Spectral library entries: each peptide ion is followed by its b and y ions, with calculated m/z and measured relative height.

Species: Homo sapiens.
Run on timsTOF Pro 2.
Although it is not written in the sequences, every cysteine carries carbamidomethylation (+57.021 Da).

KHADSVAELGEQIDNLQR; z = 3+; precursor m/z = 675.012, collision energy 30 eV
[1137.553,46][b11] [1072.538,48][y9] [1015.517,22][y8] [1008.511,87][b10] [951.489,48][b9] [886.474,61][y7]
[838.405,100][b8] [758.416,37][y6] [709.363,27][b7] [689.852,97][b13++] [657.836,86][y11++] [645.331,89][y5]
[633.310,76][b12++] [569.280,66][b11++] [536.773,65][y9++] [530.305,16][y4] [504.759,52][b10++] [443.741,54][y7++]
[303.178,32][y2]

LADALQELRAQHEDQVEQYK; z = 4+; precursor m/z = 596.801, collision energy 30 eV
[1175.533,33][y9] [1100.535,49][y18++] [1043.022,75][y17++] [1038.474,39][y8] [1007.503,38][y16++] [950.961,76][y15++]
[909.461,17][b16++] [909.431,53][y7] [886.932,52][y14++] [859.926,26][b15++] [822.410,75][y13++] [794.404,100][y6]
[765.868,79][y12++] [741.378,40][b7] [738.384,9][b13++] [687.818,61][y11++] [666.346,21][y5] [605.333,65][b11++]
[588.270,84][y9++] [567.277,55][y4] [519.741,39][y8++] [438.235,54][y3] [371.193,31][b4] [310.176,54][y2]
[300.155,61][b3]

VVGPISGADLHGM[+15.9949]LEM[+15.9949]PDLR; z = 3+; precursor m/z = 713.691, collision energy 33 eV
[1458.672,6][y12] [1230.561,19][y10] [1093.502,52][y9] [1046.563,25][b11] [1020.498,32][y19++] [970.964,96][y18++]
[942.453,38][y17++] [926.434,16][b18++] [893.927,67][y16++] [889.445,24][y7] [837.385,75][y15++] [796.420,31][b9]
[793.869,34][y14++] [776.361,29][y6] [765.358,44][y13++] [729.839,36][y12++] [681.393,30][b8] [672.326,100][y11++]
[647.318,33][y5] [615.784,6][y10++] [553.334,38][b6] [552.296,25][b12++] [518.744,12][y8++] [500.283,51][y4]
[466.302,20][b5] [288.203,20][y2]

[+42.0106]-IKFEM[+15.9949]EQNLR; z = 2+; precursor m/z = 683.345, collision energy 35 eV
[1191.571,18][b9] [1082.494,100][y8] [1078.487,17][b8] [964.444,24][b7] [935.425,67][y7] [836.386,64][b6]
[806.383,69][y6] [707.343,28][b5] [659.347,96][y5] [560.308,53][b4] [530.305,51][y4] [431.265,54][b3]
[402.246,90][y3] [288.203,33][y2] [284.197,83][b2]

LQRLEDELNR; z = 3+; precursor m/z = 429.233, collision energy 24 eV
[888.442,14][y7] [884.447,28][b7] [775.358,53][y6] [755.405,28][b6] [646.315,31][y5] [640.378,20][b5]
[586.805,100][y9++] [531.289,44][y4] [522.775,53][y8++] [511.335,29][b4] [402.246,37][y3] [398.251,20][b3]
[289.162,32][y2]

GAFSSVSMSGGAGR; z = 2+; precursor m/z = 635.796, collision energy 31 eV
[1142.526,16][y12] [1039.451,14][b12] [995.457,36][y11] [911.393,23][b10] [908.425,38][y10] [821.393,61][y9]
[767.339,24][b8] [722.325,100][y8] [636.299,50][b7] [635.293,69][y7] [549.267,61][b6] [504.252,46][y6]
[450.198,37][b5] [417.220,30][y5] [363.166,27][b4] [303.178,35][y3]

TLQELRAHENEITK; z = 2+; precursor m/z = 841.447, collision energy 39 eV
[1434.734,30][b12] [1321.650,39][b11] [1192.607,52][b10] [1078.564,100][b9] [949.521,78][b8] [941.469,74][y8]
[870.432,20][y7] [812.462,33][b7] [741.425,71][b6] [733.373,74][y6] [604.330,71][y5] [585.324,83][b5]
[490.287,81][y4] [472.240,97][b4] [361.245,71][y3]

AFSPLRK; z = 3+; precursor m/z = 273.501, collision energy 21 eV
[600.383,26][y5] [513.351,100][y4] [416.298,86][y3] [303.214,26][y2] [300.695,38][y5++] [257.179,16][y4++]

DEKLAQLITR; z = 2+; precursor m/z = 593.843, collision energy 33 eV
[1012.567,27][b9] [911.520,31][b8] [814.515,58][y7] [798.436,72][b7] [701.430,52][y6] [685.352,60][b6]
[630.393,75][y5] [557.293,86][b5] [502.335,43][y4] [486.256,100][b4] [373.172,68][b3]

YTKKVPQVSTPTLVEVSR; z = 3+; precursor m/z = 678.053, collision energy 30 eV
[1132.636,10][b10] [1088.595,45][y10] [1031.588,12][b9] [1001.563,33][y9] [944.556,22][b8] [935.044,24][y17++]
[929.520,22][b17++] [900.515,100][y8] [884.520,32][y16++] [845.488,5][b7] [803.462,25][y7] [771.948,13][b14++]
[756.425,38][y14++] [722.414,23][b13++] [717.429,10][b6] [706.891,26][y13++] [702.414,15][y6] [665.872,10][b12++]
[620.377,20][b5] [615.348,26][b11++] [589.330,28][y5] [566.822,100][b10++] [521.308,43][b4] [516.298,37][b9++]
[501.285,24][y9++] [490.262,27][y4] [472.782,34][b8++] [450.761,96][y8++] [423.248,29][b7++] [402.235,32][y7++]
[351.711,32][y6++]

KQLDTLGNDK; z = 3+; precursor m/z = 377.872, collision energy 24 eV
[762.363,72][y7] [647.336,48][y6] [586.320,91][b5] [546.288,68][y5] [485.272,69][b4] [433.204,100][y4]
[376.183,95][y3] [262.140,57][y2]

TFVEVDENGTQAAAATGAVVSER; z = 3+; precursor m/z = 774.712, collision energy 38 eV
[1433.654,7][b14] [1362.617,56][b13] [1220.543,17][b11] [1102.585,30][y12] [1031.548,14][y11] [960.511,29][y10]
[934.415,69][b8] [889.474,29][y9] [818.437,47][y8] [751.882,32][y16++] [717.389,49][y7] [660.367,44][y6]
[589.330,64][y5] [576.303,34][b5] [490.262,100][y4] [477.234,29][b4] [391.194,29][y3] [359.198,38][y7++]
[348.192,19][b3] [249.123,40][b2]

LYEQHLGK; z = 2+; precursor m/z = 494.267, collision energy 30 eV
[874.442,51][y7] [841.420,24][b7] [784.399,19][b6] [711.378,100][y6] [671.315,43][b5] [582.336,44][y5]
[454.277,100][y4] [406.197,42][b3] [317.218,86][y3]